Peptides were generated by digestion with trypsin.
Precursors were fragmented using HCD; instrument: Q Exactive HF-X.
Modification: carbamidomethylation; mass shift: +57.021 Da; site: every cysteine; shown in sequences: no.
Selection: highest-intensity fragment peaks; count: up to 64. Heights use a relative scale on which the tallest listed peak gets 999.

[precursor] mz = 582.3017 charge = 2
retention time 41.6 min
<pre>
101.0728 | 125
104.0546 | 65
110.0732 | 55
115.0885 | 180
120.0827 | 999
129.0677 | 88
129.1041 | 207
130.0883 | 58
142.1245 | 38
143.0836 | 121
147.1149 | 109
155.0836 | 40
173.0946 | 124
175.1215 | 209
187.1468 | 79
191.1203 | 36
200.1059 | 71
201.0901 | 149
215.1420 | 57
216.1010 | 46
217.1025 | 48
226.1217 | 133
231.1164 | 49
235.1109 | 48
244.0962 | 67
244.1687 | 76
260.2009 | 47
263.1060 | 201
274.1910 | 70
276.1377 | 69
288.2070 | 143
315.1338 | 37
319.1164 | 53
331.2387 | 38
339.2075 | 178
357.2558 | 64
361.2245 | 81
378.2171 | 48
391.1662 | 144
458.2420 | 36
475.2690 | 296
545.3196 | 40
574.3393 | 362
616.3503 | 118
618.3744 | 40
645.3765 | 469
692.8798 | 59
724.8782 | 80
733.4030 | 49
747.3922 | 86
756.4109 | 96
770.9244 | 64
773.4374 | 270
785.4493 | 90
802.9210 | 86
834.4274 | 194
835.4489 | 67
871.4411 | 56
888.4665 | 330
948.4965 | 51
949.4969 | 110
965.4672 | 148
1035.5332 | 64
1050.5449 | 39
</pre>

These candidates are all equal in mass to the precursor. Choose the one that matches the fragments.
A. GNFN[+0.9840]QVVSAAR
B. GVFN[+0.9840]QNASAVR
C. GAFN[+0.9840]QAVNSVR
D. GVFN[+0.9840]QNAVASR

Option: C; peptide: GAFN[+0.9840]QAVNSVR.

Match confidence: high
Peaks accounted for: {"120.08": "immonium F", "645.38": "y6", "574.34": "y5", "888.47": "y8", "475.27": "y4", "773.44": "y7", "175.12": "y1", "263.11": "int(FN[+0.9840])", "391.17": "b4", "101.07": "a2", "756.41": "y7-NH3", "129.07": "b2", "361.22": "y3", "200.11": "int(QA)", "274.19": "y2", "276.14": "b3", "244.10": "int(N[+0.9840]Q)", "1035.53": "y9", "871.44": "y8-NH3", "378.22": "y7-H2O^2", "235.11": "int(FN[+0.9840]-CO)", "216.10": "int(N[+0.9840]Q-CO)", "315.13": "int(N[+0.9840]QA)", "458.24": "y4-NH3"}